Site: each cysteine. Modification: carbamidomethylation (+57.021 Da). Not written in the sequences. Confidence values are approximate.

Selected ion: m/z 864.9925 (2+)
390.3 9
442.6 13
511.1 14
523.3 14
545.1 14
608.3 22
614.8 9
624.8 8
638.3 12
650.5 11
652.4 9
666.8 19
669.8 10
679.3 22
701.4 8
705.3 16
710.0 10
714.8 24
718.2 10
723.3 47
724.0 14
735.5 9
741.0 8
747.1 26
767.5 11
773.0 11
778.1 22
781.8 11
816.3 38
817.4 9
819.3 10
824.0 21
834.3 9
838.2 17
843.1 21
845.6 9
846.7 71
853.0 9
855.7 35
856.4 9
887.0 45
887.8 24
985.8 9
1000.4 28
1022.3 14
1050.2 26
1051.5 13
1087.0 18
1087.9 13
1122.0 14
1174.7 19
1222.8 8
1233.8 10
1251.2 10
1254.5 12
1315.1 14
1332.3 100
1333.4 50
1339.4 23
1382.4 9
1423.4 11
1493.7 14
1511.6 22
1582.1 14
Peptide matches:
1) LGIIGTSSIAHAFATAAK (almost certain)
Mods: none
Theoretical neutral mass: 1727.9570 Da
Mass error: +7.8 ppm
Matched intensity: 39%
Measured neutral mass: 1727.970 Da
Order not fixed by the main ion series: L1-I3, I9-A10, F13-A14, T15-A16, A17-K18
Peak annotations:
mz,ion
1332.3,y14
1333.4,y14 M+1
723.3,y15^2
816.3,y8
855.7,precursor-H2O^2
1000.4,y10
1339.4,b14
679.3,y7
608.3,y6
1511.6,b16
666.8,y14^2
1174.7,y12
1493.7,b16-H2O
638.3,y13^2
390.3,y4
817.4,y8 M+1

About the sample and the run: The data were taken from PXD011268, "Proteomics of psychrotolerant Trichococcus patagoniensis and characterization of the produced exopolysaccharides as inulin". The sample comes from Trichococcus patagoniensis. Sample conditions: strain: DSM 18806T; material: cells; treatment: growth at 0 °C; extract: French press lysate, in-gel tryptic digest; fraction: gel slice c. Digestion: trypsin. Precursors were fragmented using CID; instrument: LTQ Orbitrap. Fragment tolerance: 0.5 m/z.